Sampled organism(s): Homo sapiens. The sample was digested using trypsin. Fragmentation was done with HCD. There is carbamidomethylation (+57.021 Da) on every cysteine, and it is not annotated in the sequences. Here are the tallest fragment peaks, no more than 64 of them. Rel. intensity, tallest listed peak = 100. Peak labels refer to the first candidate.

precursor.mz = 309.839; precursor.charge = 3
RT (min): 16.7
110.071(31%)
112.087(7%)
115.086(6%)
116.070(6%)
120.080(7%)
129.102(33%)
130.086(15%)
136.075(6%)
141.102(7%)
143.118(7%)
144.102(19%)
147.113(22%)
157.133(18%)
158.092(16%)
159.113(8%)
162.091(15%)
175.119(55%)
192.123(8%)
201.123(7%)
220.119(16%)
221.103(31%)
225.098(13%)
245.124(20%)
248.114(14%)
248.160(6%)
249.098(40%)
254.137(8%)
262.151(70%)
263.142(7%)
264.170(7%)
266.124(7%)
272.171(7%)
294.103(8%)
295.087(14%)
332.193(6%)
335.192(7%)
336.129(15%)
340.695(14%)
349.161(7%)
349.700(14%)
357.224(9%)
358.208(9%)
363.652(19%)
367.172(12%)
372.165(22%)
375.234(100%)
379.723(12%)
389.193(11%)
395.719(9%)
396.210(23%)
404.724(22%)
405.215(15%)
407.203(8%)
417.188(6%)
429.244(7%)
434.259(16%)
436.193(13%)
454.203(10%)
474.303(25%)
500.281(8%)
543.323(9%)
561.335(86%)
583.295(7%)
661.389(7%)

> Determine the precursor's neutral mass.
Evaluating 3 × (m/z − 1.00728) gives 926.495 Da.

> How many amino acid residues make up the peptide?
A total of 8 residues.

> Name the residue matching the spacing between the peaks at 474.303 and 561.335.
The gap comes to 87.032. The residue that fits is serine (S), residue mass 87.032.

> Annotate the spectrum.
110.071  immonium H
112.087  immonium R-NH3
158.092  y1-NH3
175.119  y1
201.123  int LS
225.098  int HS
245.124  y2-NH3
262.151  y2
266.124  int QH
340.695  y6-H2O++
349.161  b3-H2O
349.700  y6++
357.224  y3-H2O
358.208  y3-NH3
367.172  b3
375.234  y3
404.724  y7-H2O++
405.215  y7-NH3++
436.193  b4-H2O
454.203  b4
474.303  y4
543.323  y5-H2O
561.335  y5

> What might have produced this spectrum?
{"TQHSVLSR": "very strong"}

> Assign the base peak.
m/z 375.234 = y3; the last 3 residues (LSR), charge 1+.